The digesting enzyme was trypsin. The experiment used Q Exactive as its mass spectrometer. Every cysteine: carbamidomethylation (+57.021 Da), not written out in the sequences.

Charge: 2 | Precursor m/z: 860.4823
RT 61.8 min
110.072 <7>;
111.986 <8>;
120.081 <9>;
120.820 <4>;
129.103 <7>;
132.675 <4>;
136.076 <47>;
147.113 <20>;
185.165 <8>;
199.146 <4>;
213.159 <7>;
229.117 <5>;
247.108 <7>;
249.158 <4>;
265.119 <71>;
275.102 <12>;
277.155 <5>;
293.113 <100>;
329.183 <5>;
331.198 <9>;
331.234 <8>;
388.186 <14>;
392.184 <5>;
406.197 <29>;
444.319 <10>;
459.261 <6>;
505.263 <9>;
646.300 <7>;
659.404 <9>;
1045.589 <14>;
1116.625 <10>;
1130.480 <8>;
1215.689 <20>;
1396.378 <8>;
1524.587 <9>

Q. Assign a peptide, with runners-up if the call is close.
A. EYIVVAGDTLSQIALK, probability 99%

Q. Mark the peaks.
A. 129.103 -> y1-H2O, 136.076 -> imm(Y), 147.113 -> y1, 185.165 -> int IV-CO, 199.146 -> int VV, 213.159 -> int IV, 249.158 -> int YI-CO, 265.119 -> a2, 275.102 -> b2-H2O, 277.155 -> int YI, 293.113 -> b2, 329.183 -> int LSQ, 331.234 -> y3, 388.186 -> b3-H2O, 406.197 -> b3, 444.319 -> y4, 505.263 -> b4, 659.404 -> y6, 1045.589 -> y10, 1116.625 -> y11, 1215.689 -> y12